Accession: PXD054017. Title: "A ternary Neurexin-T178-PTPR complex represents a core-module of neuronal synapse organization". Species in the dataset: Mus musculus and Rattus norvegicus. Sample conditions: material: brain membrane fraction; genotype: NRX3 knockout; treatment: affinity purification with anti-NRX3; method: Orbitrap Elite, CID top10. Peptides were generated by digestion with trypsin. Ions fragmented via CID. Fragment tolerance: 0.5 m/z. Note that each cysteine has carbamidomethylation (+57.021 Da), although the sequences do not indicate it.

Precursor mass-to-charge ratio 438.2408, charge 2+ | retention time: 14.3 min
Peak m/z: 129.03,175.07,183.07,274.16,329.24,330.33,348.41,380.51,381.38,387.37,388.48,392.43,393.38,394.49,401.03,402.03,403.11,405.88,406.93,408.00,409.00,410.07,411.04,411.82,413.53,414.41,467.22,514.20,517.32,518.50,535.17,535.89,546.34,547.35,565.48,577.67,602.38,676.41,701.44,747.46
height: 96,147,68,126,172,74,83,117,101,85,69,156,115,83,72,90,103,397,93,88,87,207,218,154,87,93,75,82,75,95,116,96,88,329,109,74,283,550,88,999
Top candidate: KAECIVR [90%]; else KAEMLQR [5%]
Formula: C36H66N12O11S; Calculated mass: 874.4695 Da; Error: -2.8 ppm; Matched intensity: 46%; Bonds covered: 6 of 6; Measured neutral mass: 874.467 Da; Order taken from the database: none
Peak annotations (first sequence): 175.07 is y(1) | 183.07 is b(2)-NH3 | 274.16 is y(2) or y(4)++ | 329.24 is b(3) | 387.37 is y(3) | 547.35 is y(4) | 602.38 is b(5) | 676.41 is y(5) | 701.44 is b(6) | 747.46 is y(6)